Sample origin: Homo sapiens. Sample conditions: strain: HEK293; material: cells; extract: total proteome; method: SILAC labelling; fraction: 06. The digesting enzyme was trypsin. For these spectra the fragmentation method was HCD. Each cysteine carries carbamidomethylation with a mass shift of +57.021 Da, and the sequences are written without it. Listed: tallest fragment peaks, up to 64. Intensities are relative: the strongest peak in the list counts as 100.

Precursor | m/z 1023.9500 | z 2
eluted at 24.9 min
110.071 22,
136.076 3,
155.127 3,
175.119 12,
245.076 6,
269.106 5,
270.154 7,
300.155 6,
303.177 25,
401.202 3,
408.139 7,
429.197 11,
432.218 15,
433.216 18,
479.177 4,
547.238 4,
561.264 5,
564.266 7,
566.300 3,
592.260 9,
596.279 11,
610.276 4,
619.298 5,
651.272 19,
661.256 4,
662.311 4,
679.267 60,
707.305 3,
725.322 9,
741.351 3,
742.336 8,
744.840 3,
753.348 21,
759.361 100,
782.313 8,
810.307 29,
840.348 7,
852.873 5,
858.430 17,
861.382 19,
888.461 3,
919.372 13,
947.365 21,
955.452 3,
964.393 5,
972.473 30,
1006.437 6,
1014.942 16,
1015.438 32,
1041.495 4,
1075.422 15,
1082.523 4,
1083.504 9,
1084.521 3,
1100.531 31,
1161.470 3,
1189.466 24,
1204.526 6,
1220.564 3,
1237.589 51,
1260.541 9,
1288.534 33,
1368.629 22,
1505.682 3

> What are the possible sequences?
1. (pyro)-QVDSEHMHQNVPTEEQR [secure]

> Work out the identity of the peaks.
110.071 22 imm(H),
136.076 3 ?,
155.127 3 ?,
175.119 12 y1,
245.076 6 ?,
269.106 5 internal HM,
270.154 7 ?,
300.155 6 ?,
303.177 25 y2,
401.202 3 ?,
408.139 7 ?,
429.197 11 ?,
432.218 15 y3,
433.216 18 ?,
479.177 4 ?,
547.238 4 ?,
561.264 5 y4,
564.266 7 ?,
566.300 3 ?,
592.260 9 ?,
596.279 11 ?,
610.276 4 ?,
619.298 5 y10^2,
651.272 19 a6,
661.256 4 b6-18,
662.311 4 y5,
679.267 60 b6,
707.305 3 ?,
725.322 9 ?,
741.351 3 y6-18,
742.336 8 y6-17,
744.840 3 y12-17^2,
753.348 21 y12^2,
759.361 100 y6,
782.313 8 a7,
810.307 29 b7,
840.348 7 ?,
852.873 5 y14-17^2,
858.430 17 y7,
861.382 19 y14^2,
888.461 3 ?,
919.372 13 a8,
947.365 21 b8,
955.452 3 y8-17,
964.393 5 ?,
972.473 30 y8,
1006.437 6 ?,
1014.942 16 prec-18^2,
1015.438 32 prec-17^2,
1041.495 4 ?,
1075.422 15 b9,
1082.523 4 y9-18,
1083.504 9 y9-17,
1084.521 3 ?,
1100.531 31 y9,
1161.470 3 a10,
1189.466 24 b10,
1204.526 6 ?,
1220.564 3 y10-17,
1237.589 51 y10,
1260.541 9 a11,
1288.534 33 b11,
1368.629 22 y11,
1505.682 3 y12

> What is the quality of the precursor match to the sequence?
From the calculated m/z, 1023.9503, an error of -0.3 ppm follows.

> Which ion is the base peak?
The peak at m/z 759.361 is y6: the last 6 residues (PTEEQR), charge 1+.

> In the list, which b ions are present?
b6, b7, b8, b9, b10 and b11.

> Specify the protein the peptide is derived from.
Transcriptional regulator ATRX (ATRX, P46100), residues 468 to 484.